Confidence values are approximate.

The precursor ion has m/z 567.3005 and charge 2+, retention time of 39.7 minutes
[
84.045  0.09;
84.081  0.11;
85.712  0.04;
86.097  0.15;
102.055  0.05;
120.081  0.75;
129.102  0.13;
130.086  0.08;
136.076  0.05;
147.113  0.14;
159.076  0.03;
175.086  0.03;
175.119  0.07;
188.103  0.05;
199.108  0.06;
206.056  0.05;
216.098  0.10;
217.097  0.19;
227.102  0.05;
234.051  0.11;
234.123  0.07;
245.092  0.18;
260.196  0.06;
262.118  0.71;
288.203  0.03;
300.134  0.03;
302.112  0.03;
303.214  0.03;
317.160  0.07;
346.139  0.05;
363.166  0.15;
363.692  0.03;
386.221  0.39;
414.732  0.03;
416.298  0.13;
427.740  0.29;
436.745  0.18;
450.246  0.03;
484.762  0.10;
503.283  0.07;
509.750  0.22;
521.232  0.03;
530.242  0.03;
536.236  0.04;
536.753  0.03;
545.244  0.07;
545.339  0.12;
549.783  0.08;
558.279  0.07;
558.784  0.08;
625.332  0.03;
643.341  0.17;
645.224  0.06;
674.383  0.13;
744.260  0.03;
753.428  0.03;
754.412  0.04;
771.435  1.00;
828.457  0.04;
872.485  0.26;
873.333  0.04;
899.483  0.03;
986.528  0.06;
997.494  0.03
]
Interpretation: FNTPEELRK, probability 99%
Mods: none
Chemical formula: C50H80N14O16
Calculated monoisotopic mass: 1132.5877 Da
Mass error: -1.1 ppm
Cleavages seen: 8 of 8
Protein: Large ribosomal subunit protein uL13 (rplM, D8DTE6)
Position in protein: 91-99
Fragment assignments:
[
84.045  0.09 (imm(E-H2O));
84.081  0.11 (imm(K-NH3));
85.712  0.04 (?);
86.097  0.15 (imm(L/I));
102.055  0.05 (imm(E));
120.081  0.75 (imm(F));
129.102  0.13 (y1-H2O);
130.086  0.08 (y1-NH3);
136.076  0.05 (?);
147.113  0.14 (y1);
159.076  0.03 (?);
175.086  0.03 (?);
175.119  0.07 (?);
188.103  0.05 (internal NT-CO);
199.108  0.06 (internal TP);
206.056  0.05 (?);
216.098  0.10 (internal NT);
217.097  0.19 (?);
227.102  0.05 (internal PE);
234.051  0.11 (?);
234.123  0.07 (a2);
245.092  0.18 (b2-NH3);
260.196  0.06 (?);
262.118  0.71 (b2);
288.203  0.03 (?);
300.134  0.03 (?);
302.112  0.03 (?);
303.214  0.03 (y2);
317.160  0.07 (?);
346.139  0.05 (b3-NH3);
363.166  0.15 (b3);
363.692  0.03 (?);
386.221  0.39 (y6 2+);
414.732  0.03 (?);
416.298  0.13 (y3);
427.740  0.29 (y7-H2O 2+);
436.745  0.18 (y7 2+);
450.246  0.03 (?);
484.762  0.10 (y8-H2O 2+);
503.283  0.07 (?);
509.750  0.22 (?);
521.232  0.03 (?);
530.242  0.03 (?);
536.236  0.04 (?);
536.753  0.03 (?);
545.244  0.07 (?);
545.339  0.12 (y4);
549.783  0.08 (?);
558.279  0.07 (?);
558.784  0.08 (precursor-NH3 2+);
625.332  0.03 (internal PEELR);
643.341  0.17 (?);
645.224  0.06 (?);
674.383  0.13 (y5);
744.260  0.03 (?);
753.428  0.03 (y6-H2O);
754.412  0.04 (y6-NH3);
771.435  1.00 (y6);
828.457  0.04 (?);
872.485  0.26 (y7);
873.333  0.04 (?);
899.483  0.03 (?);
986.528  0.06 (y8);
997.494  0.03 (?)
]

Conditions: Source organism: Segatella baroniae B14. Sample details: strain: B14; material: cells; medium: M2-B. Cleavage enzyme: trypsin. Recorded with HCD fragmentation (instrument: Q Exactive HF).